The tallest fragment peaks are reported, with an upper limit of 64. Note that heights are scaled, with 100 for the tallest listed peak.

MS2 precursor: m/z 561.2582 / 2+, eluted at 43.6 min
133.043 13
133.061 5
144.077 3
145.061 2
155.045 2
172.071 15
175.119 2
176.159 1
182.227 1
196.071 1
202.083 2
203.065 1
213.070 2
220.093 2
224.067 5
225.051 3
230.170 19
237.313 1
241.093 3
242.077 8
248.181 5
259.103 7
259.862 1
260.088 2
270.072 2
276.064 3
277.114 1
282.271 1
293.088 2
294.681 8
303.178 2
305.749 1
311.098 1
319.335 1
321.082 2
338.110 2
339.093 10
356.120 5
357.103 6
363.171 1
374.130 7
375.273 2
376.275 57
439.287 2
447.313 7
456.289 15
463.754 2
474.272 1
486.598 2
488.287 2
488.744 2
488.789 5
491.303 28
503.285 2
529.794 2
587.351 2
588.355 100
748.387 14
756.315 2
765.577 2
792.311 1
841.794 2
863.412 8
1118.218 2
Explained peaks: [(133.04, "C(cam) immonium"), (144.08, "a2"), (145.06, "int(GS)"), (155.05, "b2-17"), (172.07, "b2"), (203.07, "int(SD)"), (230.17, "whole tag"), (241.09, "b3-18"), (242.08, "b3-17"), (259.10, "b3"), (260.09, "int(GSD)"), (276.06, "int(DC(cam))"), (356.12, "b4-18"), (357.10, "b4-17"), (374.13, "b4"), (376.28, "y1"), (474.27, "y2-17"), (491.30, "y2"), (588.36, "y3"), (748.39, "y4"), (863.41, "y5")]
Top candidate: NGSDC(cam)PDK(tmt)
ID confidence: 0.99
Error: -0.3 ppm | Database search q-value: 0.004 | Source protein: Lactotransferrin (LTF, P02788) | Protein positions: 642-649

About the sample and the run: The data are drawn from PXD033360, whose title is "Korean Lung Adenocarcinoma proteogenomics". The sample material stems from Homo sapiens. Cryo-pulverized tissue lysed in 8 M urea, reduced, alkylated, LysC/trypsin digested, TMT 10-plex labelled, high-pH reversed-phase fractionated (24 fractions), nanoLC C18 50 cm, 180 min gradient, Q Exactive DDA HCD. The sample: material: lung tissue; clinical group: never-smoker lung adenocarcinoma without EGFR or ALK alteration; extract: tryptic peptides, high-pH reversed-phase fraction, global proteome; fraction: 12. Protein cleavage by trypsin. Mass spectrometer Q Exactive, fragmentation HCD.